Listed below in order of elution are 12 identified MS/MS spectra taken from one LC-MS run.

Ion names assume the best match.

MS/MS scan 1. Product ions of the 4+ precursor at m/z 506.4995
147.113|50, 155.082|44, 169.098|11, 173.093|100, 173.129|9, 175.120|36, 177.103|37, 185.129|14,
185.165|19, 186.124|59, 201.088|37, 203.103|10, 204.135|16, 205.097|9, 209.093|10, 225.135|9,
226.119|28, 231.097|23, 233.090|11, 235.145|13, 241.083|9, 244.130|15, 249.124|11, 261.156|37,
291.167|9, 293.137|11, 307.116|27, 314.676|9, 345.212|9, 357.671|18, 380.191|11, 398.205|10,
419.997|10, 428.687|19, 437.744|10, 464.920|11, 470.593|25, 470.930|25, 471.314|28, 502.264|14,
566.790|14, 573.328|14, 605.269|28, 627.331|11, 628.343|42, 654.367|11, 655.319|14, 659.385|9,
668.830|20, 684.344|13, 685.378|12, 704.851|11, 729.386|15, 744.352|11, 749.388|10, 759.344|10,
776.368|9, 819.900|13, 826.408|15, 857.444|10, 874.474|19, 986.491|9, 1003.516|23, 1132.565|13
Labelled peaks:
y1	147.113
a2	173.093
b2	201.088
b5++	244.130
y2	261.156
y7++	437.744
y8++	502.264
y9++	566.790
y5	659.385
y11++	668.830
b8	744.352
y7-NH3	857.444
y7	874.474
y8-NH3	986.491
y8	1003.516
y9	1132.565
Rank 1: AEGKTEAGFEESQREINK
Probability: 0.99
Modifications: none
Mass error: +1.7 ppm
Bonds covered: 10 of 17

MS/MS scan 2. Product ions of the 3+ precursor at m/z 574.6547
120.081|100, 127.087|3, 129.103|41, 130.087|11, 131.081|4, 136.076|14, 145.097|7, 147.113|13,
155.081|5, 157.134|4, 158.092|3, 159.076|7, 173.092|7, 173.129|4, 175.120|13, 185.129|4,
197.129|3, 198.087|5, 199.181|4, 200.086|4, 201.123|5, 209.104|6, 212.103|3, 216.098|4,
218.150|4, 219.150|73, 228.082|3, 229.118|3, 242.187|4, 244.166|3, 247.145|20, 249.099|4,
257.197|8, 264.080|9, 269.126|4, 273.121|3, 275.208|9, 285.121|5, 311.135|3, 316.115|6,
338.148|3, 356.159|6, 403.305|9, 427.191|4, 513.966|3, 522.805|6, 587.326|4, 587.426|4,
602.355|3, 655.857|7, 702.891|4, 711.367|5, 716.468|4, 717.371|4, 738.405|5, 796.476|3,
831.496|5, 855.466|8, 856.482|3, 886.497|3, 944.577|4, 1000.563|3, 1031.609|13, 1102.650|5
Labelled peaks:
imm(F)	120.081
y1-H2O	129.103
y1-NH3	130.087
internal AS-CO	131.081
internal TA-CO	145.097
y1	147.113
internal TA-H2O	155.081
internal AI-CO	157.134
internal AS	159.076
internal TA	173.092
internal SL-CO	173.129
internal AI	185.129
internal ASG-H2O	198.087
internal SL	201.123
internal ASG	216.098
a2	219.150
internal LD	229.118
internal IK	242.187
b2	247.145
y2-H2O	257.197
internal ASGG	273.121
y2	275.208
internal DEA	316.115
y3	403.305
y5	587.426
y11++	602.355
y14++	702.891
y6	716.468
y15++	738.405
y7	831.496
y8	944.577
y9	1031.609
y10	1102.650
Rank 1: FVASGGTASLDEAIKKK
Probability: 0.99
Modifications: none
Mass error: +3.7 ppm
Bonds covered: 12 of 16

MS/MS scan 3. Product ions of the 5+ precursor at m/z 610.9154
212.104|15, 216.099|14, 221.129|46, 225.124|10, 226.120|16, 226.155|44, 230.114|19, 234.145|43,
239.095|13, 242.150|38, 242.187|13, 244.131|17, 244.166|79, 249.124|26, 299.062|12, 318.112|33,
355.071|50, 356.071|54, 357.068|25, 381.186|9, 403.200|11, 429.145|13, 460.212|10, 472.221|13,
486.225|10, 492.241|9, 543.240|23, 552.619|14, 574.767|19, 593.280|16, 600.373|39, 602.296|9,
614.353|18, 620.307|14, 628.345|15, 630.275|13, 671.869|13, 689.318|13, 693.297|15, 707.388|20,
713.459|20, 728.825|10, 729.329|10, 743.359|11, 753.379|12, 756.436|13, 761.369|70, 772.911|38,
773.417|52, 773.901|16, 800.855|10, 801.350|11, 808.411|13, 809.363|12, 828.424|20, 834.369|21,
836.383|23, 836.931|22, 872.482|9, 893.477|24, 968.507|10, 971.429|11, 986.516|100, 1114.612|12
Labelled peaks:
internal TQ-H2O	212.104
internal QS	216.099
a2	221.129
internal KP	226.155
internal TQ	230.114
y2	234.145
internal LQ	242.150
internal LK	242.187
internal DK	244.131
b2	249.124
internal MAD	318.112
y7++	381.186
b8-H2O++	460.212
b4	492.241
b10-H2O++	574.767
y5	593.280
b5-H2O	602.296
y11++	614.353
b5	620.307
y12++	671.869
b6-H2O	689.318
y13++	707.388
y7-H2O	743.359
y7	761.369
y14++	772.911
y14++ 13C	773.417
y15-NH3++	828.424
b7	836.383
y15++	836.931
y16++	893.477
y26+++	968.507
y9	986.516
y10	1114.612
Rank 1: FTDKQSETQTVLQMADLKPKPATEESK
Probability: 0.99
Modifications: none
Mass error: +4.2 ppm
Bonds covered: 16 of 26

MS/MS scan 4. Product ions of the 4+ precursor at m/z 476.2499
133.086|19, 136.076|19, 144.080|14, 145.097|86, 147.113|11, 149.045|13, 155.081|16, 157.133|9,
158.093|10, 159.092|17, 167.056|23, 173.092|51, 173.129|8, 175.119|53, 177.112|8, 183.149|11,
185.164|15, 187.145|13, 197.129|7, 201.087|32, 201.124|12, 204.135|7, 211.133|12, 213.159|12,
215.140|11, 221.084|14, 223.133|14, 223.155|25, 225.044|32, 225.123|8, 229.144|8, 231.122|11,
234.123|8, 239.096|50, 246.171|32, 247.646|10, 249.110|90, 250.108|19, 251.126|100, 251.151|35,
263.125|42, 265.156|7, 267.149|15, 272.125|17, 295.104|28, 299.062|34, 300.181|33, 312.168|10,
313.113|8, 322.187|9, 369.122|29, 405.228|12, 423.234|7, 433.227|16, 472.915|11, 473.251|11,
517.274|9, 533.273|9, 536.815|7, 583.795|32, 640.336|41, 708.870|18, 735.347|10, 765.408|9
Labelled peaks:
imm(Y)	136.076
a2	145.097
b2-H2O	155.081
y1-NH3	158.093
b2	173.092
y1	175.119
y3++	247.646
internal AEA	272.125
y4++	312.168
internal ALH	322.187
internal HLTA	423.234
y6++	433.227
y11+++	472.915
y11+++ 13C	473.251
y8++	533.273
y9++	583.795
b12++	640.336
y11++	708.870
y5-NH3	735.347
y12++	765.408
Rank 1: TAEALHLTAELEEYRR
Probability: 0.99
Modifications: none
Mass error: +3.3 ppm
Bonds covered: 9 of 15

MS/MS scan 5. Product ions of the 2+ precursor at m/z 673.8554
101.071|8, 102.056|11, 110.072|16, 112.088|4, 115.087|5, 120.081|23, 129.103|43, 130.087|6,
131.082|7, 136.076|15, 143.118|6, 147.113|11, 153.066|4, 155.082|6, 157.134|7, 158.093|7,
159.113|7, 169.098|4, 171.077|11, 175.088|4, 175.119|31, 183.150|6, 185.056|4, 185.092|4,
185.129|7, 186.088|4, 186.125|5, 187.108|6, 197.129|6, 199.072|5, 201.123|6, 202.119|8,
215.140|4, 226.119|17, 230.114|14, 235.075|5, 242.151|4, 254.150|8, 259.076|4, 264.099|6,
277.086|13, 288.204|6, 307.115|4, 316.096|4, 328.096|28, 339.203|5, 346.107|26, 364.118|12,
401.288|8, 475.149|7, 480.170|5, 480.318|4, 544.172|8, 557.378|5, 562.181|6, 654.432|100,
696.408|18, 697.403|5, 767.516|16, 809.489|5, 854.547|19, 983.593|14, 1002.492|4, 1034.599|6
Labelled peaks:
a1	102.056
imm(R-NH3)	112.088
y1-NH3	158.093
y1	175.119
b2-H2O	199.072
internal PGV	254.150
y2	288.204
b3-H2O	346.107
b3	364.118
y3	401.288
b4-H2O	475.149
internal PGVIL	480.318
y5	557.378
b5-H2O	562.181
y6	654.432
y7	767.516
y8	854.547
y9	983.593
Rank 1: ESM(+15.99)ESLPGVILR
Probability: 0.99
Modifications: oxidation on M3
Mass error: +3.8 ppm
Bonds covered: 8 of 11

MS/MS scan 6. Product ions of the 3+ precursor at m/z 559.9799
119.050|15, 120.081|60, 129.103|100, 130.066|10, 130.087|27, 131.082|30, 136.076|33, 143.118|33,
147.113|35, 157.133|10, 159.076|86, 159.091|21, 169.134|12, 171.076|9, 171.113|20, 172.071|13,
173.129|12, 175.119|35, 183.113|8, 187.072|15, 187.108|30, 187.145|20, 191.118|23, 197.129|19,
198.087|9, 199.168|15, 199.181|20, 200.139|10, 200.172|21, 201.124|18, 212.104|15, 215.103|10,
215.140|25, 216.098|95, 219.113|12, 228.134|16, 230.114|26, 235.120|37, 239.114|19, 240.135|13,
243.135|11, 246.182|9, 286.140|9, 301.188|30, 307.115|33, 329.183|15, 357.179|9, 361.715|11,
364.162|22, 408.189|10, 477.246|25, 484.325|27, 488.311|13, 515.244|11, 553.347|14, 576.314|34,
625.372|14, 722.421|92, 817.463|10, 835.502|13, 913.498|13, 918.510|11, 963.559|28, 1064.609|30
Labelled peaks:
y1-H2O	129.103
y1-NH3	130.087
a2	131.082
y1	147.113
b2	159.076
b3-H2O	198.087
internal TGA-H2O	212.104
b3	216.098
internal GGL	228.134
internal TGA	230.114
y2	246.182
internal ADV	286.140
a4	301.188
b4	329.183
internal GLAD	357.179
y6++	361.715
internal PHE	364.162
internal LPHE	477.246
y4	488.311
b6	515.244
internal PHELV	576.314
y5	625.372
y6	722.421
y7	835.502
y9	963.559
y10	1064.609
Rank 1: TGGLADVTGALPHELVK
Probability: 0.99
Modifications: none
Mass error: +4.8 ppm
Bonds covered: 12 of 16

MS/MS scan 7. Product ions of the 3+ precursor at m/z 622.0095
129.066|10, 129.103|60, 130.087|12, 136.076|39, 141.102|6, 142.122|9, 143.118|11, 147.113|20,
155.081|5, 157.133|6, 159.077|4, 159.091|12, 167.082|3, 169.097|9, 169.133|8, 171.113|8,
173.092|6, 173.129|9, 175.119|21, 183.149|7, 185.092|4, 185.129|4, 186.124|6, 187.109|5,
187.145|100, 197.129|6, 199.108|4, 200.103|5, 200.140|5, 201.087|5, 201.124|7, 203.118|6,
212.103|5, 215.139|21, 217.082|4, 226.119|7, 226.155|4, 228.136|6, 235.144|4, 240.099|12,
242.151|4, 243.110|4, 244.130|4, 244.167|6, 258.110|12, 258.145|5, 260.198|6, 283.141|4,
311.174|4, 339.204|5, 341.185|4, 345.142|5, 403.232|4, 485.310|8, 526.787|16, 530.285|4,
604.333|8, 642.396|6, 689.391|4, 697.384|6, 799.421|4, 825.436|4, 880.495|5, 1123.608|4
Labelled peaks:
y1-H2O	129.103
y1-NH3	130.087
imm(Y)	136.076
y1	147.113
a2	187.145
b2-H2O	197.129
b2	215.139
y2	260.198
internal SEQ	345.142
y5	604.333
y14++	825.436
y9	1123.608
Rank 1: TIEQVGLDKYLSEQIK
Probability: 0.90
Modifications: none
Mass error: +4.1 ppm
Bonds covered: 5 of 15

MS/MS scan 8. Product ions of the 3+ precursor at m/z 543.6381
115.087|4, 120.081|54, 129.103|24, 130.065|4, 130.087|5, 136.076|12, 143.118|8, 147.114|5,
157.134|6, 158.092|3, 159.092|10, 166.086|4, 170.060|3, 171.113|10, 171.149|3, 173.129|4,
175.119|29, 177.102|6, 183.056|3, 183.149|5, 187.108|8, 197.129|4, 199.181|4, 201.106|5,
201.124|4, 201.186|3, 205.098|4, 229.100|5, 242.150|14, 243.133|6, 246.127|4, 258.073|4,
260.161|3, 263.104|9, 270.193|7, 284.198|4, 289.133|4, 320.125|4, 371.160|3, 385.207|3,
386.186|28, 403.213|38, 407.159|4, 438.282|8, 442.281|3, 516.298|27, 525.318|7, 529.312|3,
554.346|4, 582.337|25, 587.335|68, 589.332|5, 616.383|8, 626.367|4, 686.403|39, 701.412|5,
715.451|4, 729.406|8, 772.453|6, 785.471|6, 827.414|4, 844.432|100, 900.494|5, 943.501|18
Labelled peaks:
imm(F)	120.081
internal VA-CO	143.118
y1-NH3	158.092
internal VA	171.113
y1	175.119
internal GF-CO	177.102
internal PM-CO	201.106
internal GF	205.098
internal PM	229.100
internal FD	263.104
b2	270.193
internal VAL	284.198
y2-NH3	289.133
internal GFD	320.125
internal DVVA	385.207
y3-NH3	386.186
y3	403.213
internal SGFD	407.159
b4	438.282
y4	516.298
b5	525.318
a6	554.346
b6	582.337
y5	587.335
y6	686.403
a7	701.412
b7	729.406
y7	785.471
b8-NH3	827.414
b8	844.432
y8	900.494
b9	943.501
Rank 1: RLPASGFDVVALPMR
Probability: 0.99
Modifications: none
Mass error: +3.5 ppm
Bonds covered: 11 of 14

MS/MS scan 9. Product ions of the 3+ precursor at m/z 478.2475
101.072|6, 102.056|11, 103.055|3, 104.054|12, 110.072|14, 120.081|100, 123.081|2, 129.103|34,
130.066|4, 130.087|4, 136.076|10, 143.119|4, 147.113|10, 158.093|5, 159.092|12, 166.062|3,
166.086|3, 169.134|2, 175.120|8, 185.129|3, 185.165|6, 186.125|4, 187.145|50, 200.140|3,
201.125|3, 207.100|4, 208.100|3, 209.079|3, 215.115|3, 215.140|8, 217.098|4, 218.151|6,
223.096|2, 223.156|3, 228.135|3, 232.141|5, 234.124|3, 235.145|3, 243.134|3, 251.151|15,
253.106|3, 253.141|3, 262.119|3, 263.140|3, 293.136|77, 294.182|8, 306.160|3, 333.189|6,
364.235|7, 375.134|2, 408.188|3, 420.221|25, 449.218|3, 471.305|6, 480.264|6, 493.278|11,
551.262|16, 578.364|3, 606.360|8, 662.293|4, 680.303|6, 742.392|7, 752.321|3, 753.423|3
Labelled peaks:
imm(E)	102.056
imm(M)	104.054
imm(H)	110.072
imm(F)	120.081
y1-NH3	158.093
y1	175.120
y2-NH3	215.115
internal LE-CO	215.140
a2	223.156
y2	232.141
internal LE	243.134
b2	251.151
y3	333.189
b3	364.235
y4	420.221
b4	493.278
y5	551.262
a5	578.364
b5	606.360
y6-H2O	662.293
y6	680.303
b6	753.423
Rank 1: LHLELFEMSTGR
Probability: 0.99
Modifications: none
Mass error: +1.8 ppm
Bonds covered: 10 of 11

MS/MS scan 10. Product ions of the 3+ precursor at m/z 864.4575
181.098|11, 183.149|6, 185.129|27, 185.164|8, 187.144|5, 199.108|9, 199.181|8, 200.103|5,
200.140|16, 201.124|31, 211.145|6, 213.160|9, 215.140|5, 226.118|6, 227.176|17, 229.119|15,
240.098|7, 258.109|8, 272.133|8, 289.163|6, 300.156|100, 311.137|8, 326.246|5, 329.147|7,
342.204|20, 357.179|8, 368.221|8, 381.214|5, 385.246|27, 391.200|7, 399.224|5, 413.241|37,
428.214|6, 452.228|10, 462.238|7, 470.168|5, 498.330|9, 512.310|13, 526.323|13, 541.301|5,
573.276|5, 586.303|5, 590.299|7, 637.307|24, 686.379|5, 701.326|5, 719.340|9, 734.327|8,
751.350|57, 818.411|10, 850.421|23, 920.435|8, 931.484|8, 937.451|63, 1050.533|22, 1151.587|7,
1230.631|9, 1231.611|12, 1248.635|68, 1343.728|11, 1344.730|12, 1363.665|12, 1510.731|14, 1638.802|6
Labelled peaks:
internal PT-H2O	181.098
b2	185.129
internal LV-CO	185.164
internal TL-CO	187.144
internal PT	199.108
internal IL-CO	199.181
internal QA	200.103
internal AK	200.140
internal LS	201.124
internal LV	213.160
internal TL	215.140
internal IL	227.176
internal DI	229.119
internal EQ-H2O	240.098
internal EQ	258.109
y2-NH3	272.133
y2	289.163
b3	300.156
internal EQA-H2O	311.137
internal ILV	326.246
internal EQA	329.147
internal DIL	342.204
internal VEQ	357.179
a4	385.246
internal KFD	391.200
internal PTLS	399.224
b4	413.241
internal VEQA	428.214
y3	452.228
internal AKFD	462.238
a5	498.330
b5	526.323
y5	637.307
y6-NH3	734.327
y6	751.350
y7	850.421
y8	937.451
y9	1050.533
y10	1151.587
y11-H2O	1230.631
y11-NH3	1231.611
y11	1248.635
b12	1343.728
b12 13C	1344.730
y12	1363.665
y13	1510.731
Rank 1: LADILVEQAKFDPTLSVNGQYNR
Probability: 0.99
Modifications: none
Mass error: +4.5 ppm
Bonds covered: 15 of 22

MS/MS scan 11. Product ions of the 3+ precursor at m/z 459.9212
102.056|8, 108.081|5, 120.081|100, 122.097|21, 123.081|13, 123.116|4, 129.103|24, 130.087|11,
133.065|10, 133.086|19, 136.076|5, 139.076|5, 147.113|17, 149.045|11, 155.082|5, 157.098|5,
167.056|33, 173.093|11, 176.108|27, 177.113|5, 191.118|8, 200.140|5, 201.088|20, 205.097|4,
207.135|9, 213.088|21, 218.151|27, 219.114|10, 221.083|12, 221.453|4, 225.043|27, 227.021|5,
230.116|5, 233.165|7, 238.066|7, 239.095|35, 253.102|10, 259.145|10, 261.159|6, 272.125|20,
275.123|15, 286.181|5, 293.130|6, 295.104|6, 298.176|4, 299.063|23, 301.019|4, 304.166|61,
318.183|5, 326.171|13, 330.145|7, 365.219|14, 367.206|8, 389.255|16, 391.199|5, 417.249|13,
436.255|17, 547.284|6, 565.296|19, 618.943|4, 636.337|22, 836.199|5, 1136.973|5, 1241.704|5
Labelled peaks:
imm(E)	102.056
imm(F)	120.081
a2	129.103
y1-NH3	130.087
y1	147.113
b2	157.098
y2-H2O	200.140
y2	218.151
internal AEA	272.125
b3	304.166
internal GFL	318.183
internal LPD	326.171
y3	365.219
a4	389.255
b4	417.249
y4	436.255
y5-H2O	547.284
y5	565.296
y6	636.337
Rank 1: VGFLPDIAEAFAK
Probability: 0.99
Modifications: none
Mass error: +5.6 ppm
Bonds covered: 9 of 12

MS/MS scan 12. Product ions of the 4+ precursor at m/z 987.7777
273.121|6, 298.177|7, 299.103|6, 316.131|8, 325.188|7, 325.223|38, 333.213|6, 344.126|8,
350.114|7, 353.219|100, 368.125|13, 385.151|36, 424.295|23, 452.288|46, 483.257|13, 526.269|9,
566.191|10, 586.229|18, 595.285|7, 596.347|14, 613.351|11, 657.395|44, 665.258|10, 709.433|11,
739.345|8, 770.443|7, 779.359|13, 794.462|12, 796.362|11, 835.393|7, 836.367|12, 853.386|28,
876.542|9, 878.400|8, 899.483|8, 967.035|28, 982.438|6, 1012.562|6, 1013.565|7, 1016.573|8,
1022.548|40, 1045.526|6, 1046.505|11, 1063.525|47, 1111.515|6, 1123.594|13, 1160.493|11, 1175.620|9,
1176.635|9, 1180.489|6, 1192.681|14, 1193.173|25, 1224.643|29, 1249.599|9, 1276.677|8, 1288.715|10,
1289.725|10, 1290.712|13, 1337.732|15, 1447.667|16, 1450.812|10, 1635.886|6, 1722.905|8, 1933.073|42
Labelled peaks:
internal SGQ	273.121
internal PLS	298.177
internal WE	316.131
internal NPI	325.188
y3	333.213
internal PMD	344.126
internal VPGV	353.219
internal PGVVV	452.288
internal PLSGQ	483.257
internal PIWE	526.269
internal PMDGAN	586.229
y6	657.395
b8	739.345
y7	794.462
b9-H2O	835.393
b9-NH3	836.367
b9	853.386
y18++	967.035
y19++	1016.573
y9	1022.548
b11-H2O	1045.526
b11-NH3	1046.505
b11	1063.525
y10	1123.594
y23++	1192.681
y23++ 13C	1193.173
y11	1224.643
b12	1249.599
y12	1337.732
b14-H2O	1447.667
y13	1450.812
y15	1635.886
y16	1722.905
y18	1933.073
Rank 1: GPIPMDGANPIWESVPGVVVPLSGQLITTPMHPNISVK
Probability: 0.90
Modifications: none
Mass error: +3.2 ppm
Bonds covered: 17 of 37

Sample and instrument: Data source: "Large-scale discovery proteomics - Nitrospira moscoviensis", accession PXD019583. The biological material was derived from Nitrospira moscoviensis. The sample: strain: M-1; genome: NZ_CP011801.1; material: cells; medium: NOB mineral salts medium with nitrite; setting: membrane bioreactor, steady state; extract: membrane protein fraction (DDM solubilised). Proteolysis was carried out with trypsin. The peptides were measured on Q Exactive.